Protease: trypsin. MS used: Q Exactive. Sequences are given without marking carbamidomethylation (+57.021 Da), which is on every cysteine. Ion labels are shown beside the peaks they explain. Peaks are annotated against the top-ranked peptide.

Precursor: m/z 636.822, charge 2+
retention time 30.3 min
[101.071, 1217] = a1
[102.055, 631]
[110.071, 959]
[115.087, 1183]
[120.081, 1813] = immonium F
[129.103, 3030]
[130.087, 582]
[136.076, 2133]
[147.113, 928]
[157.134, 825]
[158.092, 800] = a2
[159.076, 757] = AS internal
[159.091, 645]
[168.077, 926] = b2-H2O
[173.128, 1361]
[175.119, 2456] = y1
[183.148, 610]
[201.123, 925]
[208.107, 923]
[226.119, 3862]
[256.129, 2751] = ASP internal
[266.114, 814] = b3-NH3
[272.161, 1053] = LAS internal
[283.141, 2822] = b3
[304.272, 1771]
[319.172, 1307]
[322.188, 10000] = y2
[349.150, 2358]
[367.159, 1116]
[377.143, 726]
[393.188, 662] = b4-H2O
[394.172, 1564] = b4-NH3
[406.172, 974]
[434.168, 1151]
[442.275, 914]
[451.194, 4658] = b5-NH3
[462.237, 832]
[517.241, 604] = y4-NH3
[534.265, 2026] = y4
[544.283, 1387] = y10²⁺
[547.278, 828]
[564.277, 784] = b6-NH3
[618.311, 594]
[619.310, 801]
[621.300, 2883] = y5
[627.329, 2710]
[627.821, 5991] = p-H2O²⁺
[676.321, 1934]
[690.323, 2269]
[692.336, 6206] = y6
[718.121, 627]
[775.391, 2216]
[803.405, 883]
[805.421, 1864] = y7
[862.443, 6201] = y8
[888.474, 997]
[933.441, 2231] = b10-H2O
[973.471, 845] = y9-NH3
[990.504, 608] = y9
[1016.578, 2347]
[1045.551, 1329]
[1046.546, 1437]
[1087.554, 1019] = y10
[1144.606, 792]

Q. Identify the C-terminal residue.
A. Arginine, R.

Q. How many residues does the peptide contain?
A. 12 residues long.

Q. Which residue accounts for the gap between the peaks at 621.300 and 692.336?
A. The interval measures 71.036 and matches alanine (A), residue mass 71.037.

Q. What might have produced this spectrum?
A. QGPQGLASPDFR, 99%
Looks chimeric with: QPGTLVEIDSGR (2+), giving b2 226.12, y3 319.17, y7 775.39, y8 888.47, y10 1046.55